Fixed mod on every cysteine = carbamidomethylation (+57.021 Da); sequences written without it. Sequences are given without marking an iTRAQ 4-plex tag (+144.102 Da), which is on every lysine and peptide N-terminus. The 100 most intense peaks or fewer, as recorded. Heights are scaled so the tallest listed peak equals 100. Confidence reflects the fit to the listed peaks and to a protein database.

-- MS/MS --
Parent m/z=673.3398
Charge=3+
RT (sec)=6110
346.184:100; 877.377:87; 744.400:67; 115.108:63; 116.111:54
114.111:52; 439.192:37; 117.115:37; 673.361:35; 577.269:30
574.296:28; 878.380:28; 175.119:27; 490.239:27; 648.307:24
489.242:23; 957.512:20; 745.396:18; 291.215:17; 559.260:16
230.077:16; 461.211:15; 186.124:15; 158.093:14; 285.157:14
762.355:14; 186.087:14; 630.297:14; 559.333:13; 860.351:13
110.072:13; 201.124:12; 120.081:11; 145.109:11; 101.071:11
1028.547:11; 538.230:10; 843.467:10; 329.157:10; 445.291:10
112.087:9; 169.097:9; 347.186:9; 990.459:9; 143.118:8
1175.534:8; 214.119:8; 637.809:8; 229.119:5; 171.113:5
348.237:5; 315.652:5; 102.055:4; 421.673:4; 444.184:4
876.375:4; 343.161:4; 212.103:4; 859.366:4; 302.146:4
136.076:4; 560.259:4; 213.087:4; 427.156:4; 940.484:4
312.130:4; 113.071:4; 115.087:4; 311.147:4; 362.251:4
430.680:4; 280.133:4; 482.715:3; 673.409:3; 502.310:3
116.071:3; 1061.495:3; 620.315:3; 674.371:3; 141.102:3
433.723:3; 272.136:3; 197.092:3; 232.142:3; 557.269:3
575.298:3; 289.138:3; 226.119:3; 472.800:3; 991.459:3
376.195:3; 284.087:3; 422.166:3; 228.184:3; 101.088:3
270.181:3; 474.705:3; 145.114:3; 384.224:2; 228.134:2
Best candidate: SSGNSANDLANVAVIDGNR
Confidence in the match: 0.99
Mods: only the fixed ones
Molecular formula: C78[13C]3H136N27[15N]O32
Monoisotopic mass: 2016.9946 Da
Share of listed intensity explained: 74%
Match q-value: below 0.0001
Protein's organism: Mus musculus
Residues the ladder does not order: S2-G3, A13-V14, G17-N18
What each peak is: imm. R-NH3 (112.087), reporter (114.111), reporter (115.108), reporter (116.111), reporter (117.115), internal VA-CO (143.118), whole tag (145.109), y(1)-NH3 (158.093), internal VA (171.113), y(1) (175.119), internal AN (186.087), internal NV-CO (186.124), internal DL-CO (201.124), internal NV (214.119), internal DL (229.119), internal ND (230.077), b(1) (232.142), internal VAV (270.181), y(2)-NH3 (272.136), internal ANV (285.157), y(3)-NH3 (329.157), internal NDL (343.161), y(3) (346.184), y(3) 13C (347.186), b(3) (376.195), internal NVAV (384.224), y(4)-NH3 (444.184), y(4) (461.211), b(4) (490.239), y(5)-NH3 (557.269), b(5)-H2O (559.260), b(5)-H2O 13C (560.259), y(5) (574.296), y(5) 13C (575.298), b(5) (577.269), y(12)-NH3++ (620.315), b(6)-H2O (630.297), b(6) (648.307), y(7) (744.400), b(7) (762.355), y(8) (843.467), b(8)-H2O (859.366), b(8)-NH3 (860.351), b(8) (877.377), b(8) 13C (878.380), y(9)-NH3 (940.484), y(9) (957.512), b(9) (990.459), b(9) 13C (991.459), y(10) (1028.547), b(10) (1061.495), b(11) (1175.534)

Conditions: Sampled organism(s): Mus musculus. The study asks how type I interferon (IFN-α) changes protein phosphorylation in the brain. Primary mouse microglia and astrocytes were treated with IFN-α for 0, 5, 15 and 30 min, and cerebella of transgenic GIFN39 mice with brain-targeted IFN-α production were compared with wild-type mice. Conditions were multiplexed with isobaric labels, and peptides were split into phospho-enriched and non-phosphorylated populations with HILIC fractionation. Protein digestion was performed with trypsin. Instrument of acquisition: Q Exactive.